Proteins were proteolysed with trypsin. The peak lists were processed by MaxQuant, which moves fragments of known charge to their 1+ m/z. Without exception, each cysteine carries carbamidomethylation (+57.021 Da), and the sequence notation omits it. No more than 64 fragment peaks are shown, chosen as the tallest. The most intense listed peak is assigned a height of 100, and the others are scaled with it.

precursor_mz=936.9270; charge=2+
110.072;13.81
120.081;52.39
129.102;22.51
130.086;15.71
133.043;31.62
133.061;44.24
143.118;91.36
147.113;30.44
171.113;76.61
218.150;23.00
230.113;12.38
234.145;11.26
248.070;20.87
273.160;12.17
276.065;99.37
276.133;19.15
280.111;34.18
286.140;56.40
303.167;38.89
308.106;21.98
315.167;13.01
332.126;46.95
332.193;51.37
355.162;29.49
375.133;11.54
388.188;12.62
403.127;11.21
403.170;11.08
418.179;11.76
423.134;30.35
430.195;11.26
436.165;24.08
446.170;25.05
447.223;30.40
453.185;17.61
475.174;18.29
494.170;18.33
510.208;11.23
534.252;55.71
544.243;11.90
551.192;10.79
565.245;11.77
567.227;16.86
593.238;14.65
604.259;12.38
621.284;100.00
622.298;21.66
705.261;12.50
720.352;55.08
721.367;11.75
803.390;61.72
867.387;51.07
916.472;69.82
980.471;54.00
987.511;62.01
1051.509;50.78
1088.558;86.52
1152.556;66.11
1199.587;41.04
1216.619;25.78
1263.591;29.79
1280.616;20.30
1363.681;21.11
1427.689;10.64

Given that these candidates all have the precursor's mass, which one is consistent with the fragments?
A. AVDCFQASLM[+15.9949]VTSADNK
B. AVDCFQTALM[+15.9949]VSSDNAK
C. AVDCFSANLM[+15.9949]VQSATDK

Choice B, AVDCFQTALM[+15.9949]VSSDNAK. Matched b and y ion counts: 10 for A, 17 for B and 7 for C.

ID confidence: secure
Assignments: imm F = 120.081, y1-H2O = 129.102, y1-NH3 = 130.086, imm C(cam) = 133.043, a2 = 143.118, y1 = 147.113, b2 = 171.113, y2 = 218.150, internal QT = 230.113, internal DC-CO = 248.070, internal DC = 276.065, internal FQ = 276.133, internal CF-CO = 280.111, b3 = 286.140, internal CF = 308.106, y3-NH3 = 315.167, y3 = 332.193, internal VDC = 375.133, a4 = 418.179, internal DCF = 423.134, y4-NH3 = 430.195, internal CFQ = 436.165, b4 = 446.170, y4 = 447.223, y5 = 534.252, internal DCFQ = 551.192, a5 = 565.245, b5 = 593.238, y6-NH3 = 604.259, y6 = 621.284, y7 = 720.352, y8-CH4SO = 803.390, y8 = 867.387, y9-CH4SO = 916.472, y9 = 980.471, y10-CH4SO = 987.511, y10 = 1051.509, y11-CH4SO = 1088.558, y11 = 1152.556, y12-CH4SO = 1216.619, y12-NH3 = 1263.591, y12 = 1280.616, y13-CH4SO = 1363.681, y13 = 1427.689